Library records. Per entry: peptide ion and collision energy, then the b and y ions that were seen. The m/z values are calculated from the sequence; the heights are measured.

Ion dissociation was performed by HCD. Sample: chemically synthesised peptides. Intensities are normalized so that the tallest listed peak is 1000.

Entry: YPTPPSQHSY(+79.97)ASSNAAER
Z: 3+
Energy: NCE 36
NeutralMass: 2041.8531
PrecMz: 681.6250
mz: [175.119, 261.123, 304.162, 362.171, 375.199, 446.236, 560.279, 636.754, 647.311, 734.343, 744.299, 792.826, 805.380, 841.352, 891.876, 1048.410, 1135.442, 1272.500, 1487.591, 1584.644]
h: [140, 220, 20, 110, 50, 70, 70, 150, 110, 140, 130, 510, 160, 1000, 90, 110, 170, 90, 40, 40]
ann: ["y1", "b2", "y2", "b3", "y3", "y4", "y5", "y11(2+)", "y6", "y7", "y13(2+)", "y14(2+)", "y8", "y15(2+)", "y16(2+)", "y9", "y10", "y11", "y13", "y14"]

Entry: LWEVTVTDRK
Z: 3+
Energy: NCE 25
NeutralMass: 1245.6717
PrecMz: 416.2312
mz: [147.113, 152.111, 260.148, 300.171, 303.214, 309.682, 360.206, 409.740, 418.241, 429.213, 474.261, 519.289, 528.282, 567.301, 618.357, 629.329, 719.405, 818.473, 947.516]
h: [20, 60, 90, 280, 150, 50, 180, 200, 120, 80, 820, 690, 50, 1000, 240, 40, 470, 240, 50]
ann: ["y1", "y2(2+)", "y4(2+)", "b2", "y2", "y5(2+)", "y6(2+)", "y7(2+)", "y3", "b3", "y8(2+)", "y4", "b4", "y9(2+)", "y5", "b5", "y6", "y7", "y8"]

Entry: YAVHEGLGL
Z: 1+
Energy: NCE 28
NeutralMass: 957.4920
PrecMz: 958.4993
mz: [235.108, 471.235, 488.271, 600.278, 625.330, 657.299, 724.399, 770.383, 795.436, 827.405]
h: [50, 650, 80, 880, 1000, 630, 280, 950, 50, 520]
ann: ["b2", "b4", "y5", "b5", "y6", "b6", "y7", "b7", "y8", "b8"]

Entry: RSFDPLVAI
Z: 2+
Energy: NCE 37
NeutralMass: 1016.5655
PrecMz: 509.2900
mz: [132.102, 203.139, 302.148, 391.209, 506.236, 603.289, 716.373, 815.441, 886.478]
h: [290, 310, 60, 30, 1000, 360, 750, 180, 60]
ann: ["y1", "y2", "b5(2+)", "b3", "b4", "b5", "b6", "b7", "b8"]

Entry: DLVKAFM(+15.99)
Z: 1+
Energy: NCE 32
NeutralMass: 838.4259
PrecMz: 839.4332
mz: [166.053, 229.118, 313.122, 328.187, 384.159, 456.282, 512.254, 527.319, 611.322, 674.387]
h: [440, 760, 960, 370, 60, 160, 590, 1000, 100, 320]
ann: ["y1", "b2", "y2", "b3", "y3", "b4", "y4", "b5", "y5", "b6"]

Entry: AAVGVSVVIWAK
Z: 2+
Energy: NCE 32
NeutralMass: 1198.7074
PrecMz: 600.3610
mz: [143.081, 147.113, 218.150, 242.150, 299.171, 398.240, 404.229, 451.279, 485.272, 517.313, 529.324, 584.340, 616.382, 683.409, 715.450, 802.482, 901.551, 958.572, 1057.641]
h: [290, 90, 140, 160, 460, 80, 450, 10, 20, 260, 20, 20, 300, 10, 220, 1000, 210, 930, 160]
ann: ["b2", "y1", "y2", "b3", "b4", "b5", "y3", "y8(2+)", "b6", "y4", "y10(2+)", "b7", "y5", "b8", "y6", "y7", "y8", "y9", "y10"]

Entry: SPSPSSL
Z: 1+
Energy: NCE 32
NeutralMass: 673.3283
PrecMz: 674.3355
mz: [185.092, 219.134, 272.124, 306.166, 369.177, 403.219, 456.209, 490.251, 543.241, 587.304]
h: [470, 110, 290, 90, 50, 1000, 80, 200, 60, 70]
ann: ["b2", "y2", "b3", "y3", "b4", "y4", "b5", "y5", "b6", "y6"]

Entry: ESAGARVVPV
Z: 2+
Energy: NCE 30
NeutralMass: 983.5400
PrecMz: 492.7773
mz: [217.082, 285.192, 288.119, 320.711, 345.140, 416.178, 569.377, 640.414, 697.436, 768.473, 855.505]
h: [120, 20, 20, 10, 30, 60, 1000, 300, 680, 370, 40]
ann: ["b2", "y5(2+)", "b3", "y6(2+)", "b4", "b5", "y5", "y6", "y7", "y8", "y9"]

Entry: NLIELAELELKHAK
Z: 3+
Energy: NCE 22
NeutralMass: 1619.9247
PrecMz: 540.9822
mz: [228.134, 341.218, 519.801, 576.343, 640.864, 697.406, 753.948]
h: [180, 60, 40, 60, 370, 1000, 30]
ann: ["b2", "b3", "y9(2+)", "y10(2+)", "y11(2+)", "y12(2+)", "y13(2+)"]

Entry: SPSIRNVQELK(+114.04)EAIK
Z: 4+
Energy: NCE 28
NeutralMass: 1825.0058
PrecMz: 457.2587
mz: [147.113, 185.092, 260.197, 272.124, 328.180, 331.234, 351.711, 358.205, 377.714, 408.253, 429.242, 441.743, 456.253, 460.277, 472.774, 506.265, 518.970, 536.803, 547.981, 562.807, 580.332, 655.352, 683.875, 702.414, 721.410, 754.421, 777.952, 815.499, 821.468, 882.479, 944.541, 1011.522, 1124.606]
h: [810, 550, 310, 40, 70, 370, 80, 30, 130, 160, 220, 250, 100, 1000, 40, 510, 50, 60, 500, 200, 800, 100, 50, 660, 100, 120, 60, 260, 90, 90, 180, 160, 70]
ann: ["y1", "b2", "y2", "b3", "b6(2+)", "y3", "y5(2+)", "y8(3+)", "b7(2+)", "y6(2+)", "y10(3+)", "b8(2+)", "b11(3+)", "y4", "y7(2+)", "b9(2+)", "y12(3+)", "y8(2+)", "y13(3+)", "b10(2+)", "y14(3+)", "b6", "b11(2+)", "y5", "y11(2+)", "b7", "y12(2+)", "y6", "y13(2+)", "b8", "y7", "b9", "b10"]

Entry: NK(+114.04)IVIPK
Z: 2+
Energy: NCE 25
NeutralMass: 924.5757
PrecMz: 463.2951
mz: [147.113, 244.166, 357.188, 357.250, 406.274, 456.318, 470.272, 569.402, 682.425, 779.477, 811.540]
h: [60, 1000, 260, 210, 260, 140, 120, 380, 440, 20, 60]
ann: ["y1", "y2", "b2", "y3", "y6(2+)", "y4", "b3", "y5", "b5", "b6", "y6"]

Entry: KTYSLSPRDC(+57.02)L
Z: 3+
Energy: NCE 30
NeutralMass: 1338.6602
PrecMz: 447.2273
mz: [132.102, 230.150, 330.660, 340.684, 374.176, 393.213, 480.245, 524.775, 563.261, 593.329, 604.790, 660.313, 680.361, 747.345, 860.429]
h: [200, 40, 200, 60, 50, 30, 310, 60, 50, 450, 250, 1000, 40, 250, 10]
ann: ["y1", "b2", "y5(2+)", "b6(2+)", "y6(2+)", "b3", "b4", "b9(2+)", "y4", "b5", "b10(2+)", "y5", "b6", "y6", "y7"]